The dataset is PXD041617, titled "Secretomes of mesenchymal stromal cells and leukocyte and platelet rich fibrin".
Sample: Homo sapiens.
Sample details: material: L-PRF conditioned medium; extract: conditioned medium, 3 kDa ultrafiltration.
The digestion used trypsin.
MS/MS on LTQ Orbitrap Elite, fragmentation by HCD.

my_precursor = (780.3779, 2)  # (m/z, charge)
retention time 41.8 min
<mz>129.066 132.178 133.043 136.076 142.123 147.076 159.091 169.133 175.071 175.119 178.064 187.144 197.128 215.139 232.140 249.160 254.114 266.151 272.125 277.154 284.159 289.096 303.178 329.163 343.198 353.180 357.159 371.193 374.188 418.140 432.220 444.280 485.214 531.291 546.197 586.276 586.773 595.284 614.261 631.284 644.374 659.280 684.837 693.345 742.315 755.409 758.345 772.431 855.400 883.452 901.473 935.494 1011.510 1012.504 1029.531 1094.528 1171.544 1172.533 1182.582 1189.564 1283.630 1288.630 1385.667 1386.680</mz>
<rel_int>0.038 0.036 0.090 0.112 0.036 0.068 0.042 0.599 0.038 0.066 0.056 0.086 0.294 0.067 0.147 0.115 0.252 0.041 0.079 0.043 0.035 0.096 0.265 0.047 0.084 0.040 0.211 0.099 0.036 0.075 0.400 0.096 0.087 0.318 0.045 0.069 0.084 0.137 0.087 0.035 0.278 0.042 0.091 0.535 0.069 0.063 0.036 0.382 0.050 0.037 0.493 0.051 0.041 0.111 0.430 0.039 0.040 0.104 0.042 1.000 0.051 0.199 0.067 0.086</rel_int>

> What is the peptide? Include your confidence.
1) SSPVC[Carbamidomethyl]QEQLVEAGR (0.99)

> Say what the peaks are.
175.119,y1
232.140,y2
303.178,y3
432.220,y4
531.291,y5
644.374,y6
772.431,y7
901.473,y8
1029.531,y9
1189.564,y10
595.284,y10 2+
1288.630,y11
693.345,y12 2+
175.071,b2
272.125,b3
371.193,b4
659.280,b6
755.409,y7-NH3
1012.504,y9-NH3
1171.544,y10-H2O
1172.533,y10-NH3
586.276,y10-H2O 2+
586.773,y10-NH3 2+
684.837,y12-NH3 2+
254.114,b3-H2O
353.180,b4-H2O
147.076,a2
343.198,a4
631.284,a6
129.066,internal AG
169.133,internal PV-CO
197.128,internal PV
266.151,internal SPV-H2O
284.159,internal SPV
289.096,internal C[Carbamidomethyl]Q
357.159,internal PVC[Carbamidomethyl]
418.140,internal C[Carbamidomethyl]QE
485.214,internal PVC[Carbamidomethyl]Q
546.197,internal C[Carbamidomethyl]QEQ
614.261,internal PVC[Carbamidomethyl]QE
742.315,internal PVC[Carbamidomethyl]QEQ
133.043,imm C(cam)

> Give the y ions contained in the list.
y1, y2, y3, y4, y5, y6, y7, y8, y9, y10, y11 and y12.

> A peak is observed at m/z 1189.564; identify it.
m/z 1189.564 corresponds to y10, i.e. the last 10 residues (CQEQLVEAGR), charge 1+.